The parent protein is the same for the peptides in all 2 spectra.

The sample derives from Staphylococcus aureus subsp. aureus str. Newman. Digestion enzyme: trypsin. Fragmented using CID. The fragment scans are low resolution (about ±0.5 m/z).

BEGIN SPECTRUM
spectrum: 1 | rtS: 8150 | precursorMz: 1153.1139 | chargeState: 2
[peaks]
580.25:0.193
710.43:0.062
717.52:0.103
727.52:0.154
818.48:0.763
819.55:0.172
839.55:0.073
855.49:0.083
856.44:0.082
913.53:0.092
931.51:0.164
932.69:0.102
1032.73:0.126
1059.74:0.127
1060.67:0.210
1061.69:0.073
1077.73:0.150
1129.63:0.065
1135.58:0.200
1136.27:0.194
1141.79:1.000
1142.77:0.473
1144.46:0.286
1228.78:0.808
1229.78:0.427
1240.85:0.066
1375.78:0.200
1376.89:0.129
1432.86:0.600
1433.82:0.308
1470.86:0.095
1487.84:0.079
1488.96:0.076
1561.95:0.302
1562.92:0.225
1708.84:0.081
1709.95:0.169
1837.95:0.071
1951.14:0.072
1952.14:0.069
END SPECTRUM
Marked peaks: [(580.25, "b(5)-17"), (717.52, "y(6)"), (727.52, "b(6)-17"), (818.48, "y(7)"), (819.55, "y(7) iso1"), (855.49, "b(7)-18"), (913.53, "b(8)-17"), (931.51, "y(8)"), (932.69, "y(8) iso1"), (1032.73, "y(18)^2+"), (1059.74, "b(9)-18"), (1060.67, "b(9)-17"), (1061.69, "b(9)-17 iso1"), (1077.73, "b(9)"), (1141.79, "y(10)"), (1142.77, "y(10) iso1"), (1144.46, "parent-18^2+"), (1228.78, "y(11)"), (1229.78, "y(11) iso1"), (1375.78, "y(12)"), (1376.89, "y(12) iso1"), (1432.86, "y(13)"), (1433.82, "y(13) iso1"), (1470.86, "b(13)-17"), (1487.84, "b(13)"), (1488.96, "b(13) iso1"), (1561.95, "y(14)"), (1562.92, "y(14) iso1"), (1708.84, "y(15)"), (1951.14, "y(17)"), (1952.14, "y(17) iso1")]
Plausible peptides:
1) QLLNQFEGFSPLITNEIVSR (99%)

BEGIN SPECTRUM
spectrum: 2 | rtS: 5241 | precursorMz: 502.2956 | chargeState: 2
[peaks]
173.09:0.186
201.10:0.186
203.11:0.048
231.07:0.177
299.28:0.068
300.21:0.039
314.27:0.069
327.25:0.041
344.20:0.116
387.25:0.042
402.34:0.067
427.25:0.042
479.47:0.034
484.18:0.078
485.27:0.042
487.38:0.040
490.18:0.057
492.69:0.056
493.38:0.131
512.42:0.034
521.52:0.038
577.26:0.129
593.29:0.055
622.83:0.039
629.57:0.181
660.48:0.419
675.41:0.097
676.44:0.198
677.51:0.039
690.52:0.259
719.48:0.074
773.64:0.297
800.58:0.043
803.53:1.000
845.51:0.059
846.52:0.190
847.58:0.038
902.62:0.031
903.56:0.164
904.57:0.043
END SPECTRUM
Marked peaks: [(173.09, "a(2)"), (201.10, "b(2)"), (314.27, "b(3)"), (402.34, "y(7)^2+"), (427.25, "b(4)"), (493.38, "parent-18^2+"), (577.26, "y(5)"), (690.52, "y(6)"), (800.58, "b(7)"), (803.53, "y(7)"), (902.62, "y(8)")]
Plausible peptides:
1) TVILEIMGK (99%)

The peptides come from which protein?
Rqc2 homolog RqcH (rqcH, A0A0H3K7Q0).

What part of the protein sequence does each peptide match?
TVILEIMGK (116-124), QLLNQFEGFSPLITNEIVSR (193-212).

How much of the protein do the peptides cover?
29 of 565 residues covered (5%).